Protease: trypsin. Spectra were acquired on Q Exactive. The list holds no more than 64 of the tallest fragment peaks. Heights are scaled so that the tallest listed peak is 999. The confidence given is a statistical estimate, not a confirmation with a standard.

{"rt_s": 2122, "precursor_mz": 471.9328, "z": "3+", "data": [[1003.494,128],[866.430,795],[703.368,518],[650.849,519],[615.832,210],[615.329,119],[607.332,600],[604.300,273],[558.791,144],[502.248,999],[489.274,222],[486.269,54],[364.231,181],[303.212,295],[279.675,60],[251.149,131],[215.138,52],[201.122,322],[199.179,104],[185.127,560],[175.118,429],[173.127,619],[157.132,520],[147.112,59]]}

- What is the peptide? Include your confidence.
  IALLHYVDGEKR
Confidence in the match: very strong

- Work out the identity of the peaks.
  {"y8 2+": 502.248, "y7": 866.430, "b2": 185.127, "a2": 157.132, "y11 2+": 650.849, "y6": 703.368, "y1": 175.118, "y2": 303.212, "y5": 604.300, "y4": 489.274, "int(LLH)": 364.231, "y9 2+": 558.791, "int(LH)": 251.149, "y8": 1003.494, "y10 2+": 615.329}